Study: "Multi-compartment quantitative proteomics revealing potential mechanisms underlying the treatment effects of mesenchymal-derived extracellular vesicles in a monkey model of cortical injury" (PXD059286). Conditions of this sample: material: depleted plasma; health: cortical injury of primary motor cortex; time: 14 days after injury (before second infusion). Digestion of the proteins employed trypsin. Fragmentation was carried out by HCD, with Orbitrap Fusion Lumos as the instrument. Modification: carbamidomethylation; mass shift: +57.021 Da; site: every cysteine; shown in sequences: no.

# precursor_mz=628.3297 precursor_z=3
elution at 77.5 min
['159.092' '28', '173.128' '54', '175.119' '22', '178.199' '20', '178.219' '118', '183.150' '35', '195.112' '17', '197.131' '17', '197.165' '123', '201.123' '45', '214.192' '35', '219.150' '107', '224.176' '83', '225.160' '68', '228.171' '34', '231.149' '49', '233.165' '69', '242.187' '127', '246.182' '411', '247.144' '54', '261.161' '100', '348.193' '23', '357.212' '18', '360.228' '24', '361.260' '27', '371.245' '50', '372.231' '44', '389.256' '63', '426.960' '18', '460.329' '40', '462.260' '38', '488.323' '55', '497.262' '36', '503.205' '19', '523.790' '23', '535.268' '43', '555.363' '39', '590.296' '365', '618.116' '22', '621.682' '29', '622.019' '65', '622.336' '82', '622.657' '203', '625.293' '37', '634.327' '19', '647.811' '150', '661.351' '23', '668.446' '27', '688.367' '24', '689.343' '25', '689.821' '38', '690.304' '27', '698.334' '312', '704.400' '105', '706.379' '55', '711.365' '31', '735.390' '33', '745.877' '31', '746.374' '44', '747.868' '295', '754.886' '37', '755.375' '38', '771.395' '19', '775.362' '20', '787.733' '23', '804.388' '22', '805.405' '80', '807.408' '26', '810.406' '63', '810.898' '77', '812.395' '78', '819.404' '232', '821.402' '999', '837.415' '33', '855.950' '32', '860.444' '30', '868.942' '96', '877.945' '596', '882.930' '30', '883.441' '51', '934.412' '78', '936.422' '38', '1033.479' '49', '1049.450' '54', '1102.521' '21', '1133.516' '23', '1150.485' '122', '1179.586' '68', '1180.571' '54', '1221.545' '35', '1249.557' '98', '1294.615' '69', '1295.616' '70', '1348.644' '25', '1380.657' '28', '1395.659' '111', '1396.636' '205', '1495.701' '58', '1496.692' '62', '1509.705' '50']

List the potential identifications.
KLFVTN[+0.9840]GERMPFSEVK - confident

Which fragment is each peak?
173.128	internal VT-CO
201.123	internal VT
214.192	a2
219.150	internal FV-CO
224.176	b2-H2O
225.160	b2-NH3
228.171	y2-H2O
233.165	internal LF-CO
242.187	b2
246.182	y2
247.144	internal FV
261.161	internal LF
348.193	internal FVT
357.212	y3-H2O
360.228	internal LFV
361.260	a3
371.245	b3-H2O
372.231	b3-NH3
389.256	b3
460.329	a4
462.260	y4
488.323	b4
497.262	y8^2+
523.790	b9^2+
590.296	y10^2+
622.657	precursor-NH3^3+
647.811	y11^2+
688.367	y6-H2O
689.821	y12-NH3^2+
698.334	y12^2+
704.400	b6
706.379	y6
711.365	b12^2+
745.877	b13-H2O^2+
746.374	b13-NH3^2+
747.868	y13^2+
754.886	b13^2+
810.406	b14-H2O^2+
810.898	b14-NH3^2+
812.395	y14-H2O^2+
819.404	b14^2+
821.402	y14^2+
837.415	y7
868.942	b15^2+
877.945	y15^2+
1179.586	y10
1294.615	y11
1295.616	y11 isotope
1395.659	y12

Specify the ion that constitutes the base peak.
m/z 821.402: y14^2+, the last 14 residues (FVTNGERMPFSEVK), charge 2+.

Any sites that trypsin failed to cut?
The enzyme failed to cut after K1 and R9, giving a count of 2.

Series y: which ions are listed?
y2, y4, y6, y7, y8, y10, y11, y12, y13, y14 and y15.